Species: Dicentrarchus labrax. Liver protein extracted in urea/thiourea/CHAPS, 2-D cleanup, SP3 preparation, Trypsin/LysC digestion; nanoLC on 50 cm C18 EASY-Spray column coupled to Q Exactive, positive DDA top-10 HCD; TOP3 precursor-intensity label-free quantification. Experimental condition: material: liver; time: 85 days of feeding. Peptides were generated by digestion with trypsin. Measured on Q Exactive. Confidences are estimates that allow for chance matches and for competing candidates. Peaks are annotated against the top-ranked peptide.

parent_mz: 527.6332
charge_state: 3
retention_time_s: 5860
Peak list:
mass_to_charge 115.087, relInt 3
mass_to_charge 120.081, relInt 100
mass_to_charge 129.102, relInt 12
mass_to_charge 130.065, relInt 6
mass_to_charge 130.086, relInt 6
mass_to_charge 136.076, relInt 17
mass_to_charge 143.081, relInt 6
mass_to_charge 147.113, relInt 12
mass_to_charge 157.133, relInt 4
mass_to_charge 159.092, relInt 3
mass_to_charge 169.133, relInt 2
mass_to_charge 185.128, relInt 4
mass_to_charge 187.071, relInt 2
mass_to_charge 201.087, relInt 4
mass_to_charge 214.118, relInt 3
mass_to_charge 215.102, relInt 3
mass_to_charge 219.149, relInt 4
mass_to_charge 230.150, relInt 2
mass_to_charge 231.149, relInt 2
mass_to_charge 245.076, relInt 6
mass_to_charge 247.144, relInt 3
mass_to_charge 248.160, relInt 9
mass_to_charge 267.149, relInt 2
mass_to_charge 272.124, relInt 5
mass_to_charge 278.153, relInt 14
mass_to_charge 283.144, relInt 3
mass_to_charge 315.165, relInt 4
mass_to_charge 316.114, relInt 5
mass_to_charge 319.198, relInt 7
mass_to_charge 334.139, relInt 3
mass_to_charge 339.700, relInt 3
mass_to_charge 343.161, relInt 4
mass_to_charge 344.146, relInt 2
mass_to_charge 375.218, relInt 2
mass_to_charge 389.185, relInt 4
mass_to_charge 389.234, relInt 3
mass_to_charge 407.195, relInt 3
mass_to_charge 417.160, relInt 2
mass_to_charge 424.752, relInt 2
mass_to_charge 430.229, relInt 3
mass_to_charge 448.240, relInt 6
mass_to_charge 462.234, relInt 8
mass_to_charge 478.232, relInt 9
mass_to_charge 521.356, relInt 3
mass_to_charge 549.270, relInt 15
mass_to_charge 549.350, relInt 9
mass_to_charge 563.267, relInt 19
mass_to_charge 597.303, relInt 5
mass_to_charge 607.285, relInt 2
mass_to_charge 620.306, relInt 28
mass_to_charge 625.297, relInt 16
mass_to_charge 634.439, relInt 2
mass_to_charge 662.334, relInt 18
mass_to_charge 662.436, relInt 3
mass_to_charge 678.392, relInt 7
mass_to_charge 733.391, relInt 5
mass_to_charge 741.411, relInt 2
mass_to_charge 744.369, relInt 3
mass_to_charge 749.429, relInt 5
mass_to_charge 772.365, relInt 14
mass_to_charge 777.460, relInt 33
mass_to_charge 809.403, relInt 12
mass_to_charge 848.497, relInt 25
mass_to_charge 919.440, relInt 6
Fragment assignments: 147.11 [y1 +K], 278.15 [y2 +M], 407.20 [y3 +E], 478.23 [y4 +A], 549.27 [y5 +A], 620.31 [y6 +A], 733.39 [y7 +L], 741.41 [y14++], 549.35 [b5], 662.44 [b6 +L], 777.46 [b7 +D], 389.23 [b7++], 848.50 [b8 +A], 424.75 [b8++], 129.10 [y1-H2O], 130.09 [y1-NH3], 389.19 [y3-H2O], 169.13 [a2], 521.36 [a5], 634.44 [a6], 214.12 [int(AAA)], 272.12 [int(AAE)], 343.16 [int(AAAE)], 678.39 [int(PRPVLD)]
Call: VPRPVLDALAAAEMK
Chance of being right: 99%
Calculated mass: 1579.8756 Da | Error: +1.4 ppm | Share of listed intensity explained: 39% | Backbone bonds with an ion: 11 of 14 | Organism: Dicentrarchus labrax | Stretches of unproven order: P2-V5